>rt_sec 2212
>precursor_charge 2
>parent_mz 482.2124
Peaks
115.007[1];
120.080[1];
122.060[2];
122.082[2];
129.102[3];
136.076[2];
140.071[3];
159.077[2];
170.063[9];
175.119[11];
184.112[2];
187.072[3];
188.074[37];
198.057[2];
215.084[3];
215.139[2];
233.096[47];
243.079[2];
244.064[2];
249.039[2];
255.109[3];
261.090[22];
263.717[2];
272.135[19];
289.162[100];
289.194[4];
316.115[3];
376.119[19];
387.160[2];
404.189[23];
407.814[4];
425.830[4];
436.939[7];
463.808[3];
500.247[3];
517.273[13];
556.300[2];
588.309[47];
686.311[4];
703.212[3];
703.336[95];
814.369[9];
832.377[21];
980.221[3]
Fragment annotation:
y1 175.119
y2 289.162
y3 404.189
y4 517.273
y5 588.309
y6 703.336
y7 832.377
b2 261.090
b3 376.119
y2-NH3 272.135
y3-NH3 387.160
y4-NH3 500.247
y6-NH3 686.311
y7-H2O 814.369
b2-H2O 243.079
a2 233.096
int(DA-CO) 159.077
int(DA) 187.072
int(EDA) 316.115
Sequences that fit:
1) MEDAIDNR: 99%
Formula: C37H62N12O16S; Backbone bonds with an ion: 7 of 7; Protein: Syntaxin-binding protein 3 (STXBP3, O00186); Location: 482-489; Protein's organism: Homo sapiens; Order taken from the database: none

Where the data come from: Taxon: Homo sapiens. Fragmentation was done with HCD.